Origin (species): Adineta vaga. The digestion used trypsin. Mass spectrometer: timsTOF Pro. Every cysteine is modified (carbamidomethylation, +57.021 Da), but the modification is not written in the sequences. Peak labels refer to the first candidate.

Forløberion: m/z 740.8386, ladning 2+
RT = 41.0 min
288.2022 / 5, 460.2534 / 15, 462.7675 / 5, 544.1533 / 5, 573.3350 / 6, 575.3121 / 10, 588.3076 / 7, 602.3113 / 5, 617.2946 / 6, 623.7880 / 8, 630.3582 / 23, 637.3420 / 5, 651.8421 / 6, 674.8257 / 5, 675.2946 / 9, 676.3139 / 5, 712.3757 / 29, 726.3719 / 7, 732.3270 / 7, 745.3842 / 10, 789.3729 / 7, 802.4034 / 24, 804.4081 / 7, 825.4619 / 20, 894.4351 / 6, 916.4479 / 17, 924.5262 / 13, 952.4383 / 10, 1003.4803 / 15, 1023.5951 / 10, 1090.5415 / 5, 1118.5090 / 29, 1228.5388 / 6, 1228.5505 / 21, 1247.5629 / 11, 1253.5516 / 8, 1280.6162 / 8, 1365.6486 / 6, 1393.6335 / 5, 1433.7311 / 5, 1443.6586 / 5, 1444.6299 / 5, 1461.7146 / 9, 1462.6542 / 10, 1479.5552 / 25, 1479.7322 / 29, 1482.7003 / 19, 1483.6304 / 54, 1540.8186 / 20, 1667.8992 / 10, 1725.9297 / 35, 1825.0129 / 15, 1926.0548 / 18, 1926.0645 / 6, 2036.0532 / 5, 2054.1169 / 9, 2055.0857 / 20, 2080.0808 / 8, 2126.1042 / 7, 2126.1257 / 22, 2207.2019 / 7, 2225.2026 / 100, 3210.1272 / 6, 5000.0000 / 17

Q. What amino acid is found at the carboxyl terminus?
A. The residue is arginine (R).

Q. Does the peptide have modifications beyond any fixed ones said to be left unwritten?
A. No, nothing to report.

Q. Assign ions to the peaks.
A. 288.2022 is y2, 460.2534 is y4, 573.3350 is y5, 623.7880 is y12++, 630.3582 is y6, 732.3270 is parent-NH3++, 745.3842 is y7, 802.4034 is y8, 916.4479 is y9, 1003.4803 is y10, 1118.5090 is y11, 1228.5505 is y12-H2O, 1393.6335 is y13

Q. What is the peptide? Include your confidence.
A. SFQDSNGDGIGDIR
Estimated probability: 99%
Lower-ranked matches: none

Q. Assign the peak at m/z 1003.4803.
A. m/z 1003.4803: y10, the last 10 residues (SNGDGIGDIR), charge 1+.

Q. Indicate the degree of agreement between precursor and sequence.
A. Expected m/z 740.8368; deviation +2.5 ppm.

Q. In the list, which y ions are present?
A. y2, y4, y5, y6, y7, y8, y9, y10, y11, y12 and y13.

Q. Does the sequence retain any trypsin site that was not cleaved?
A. None were missed.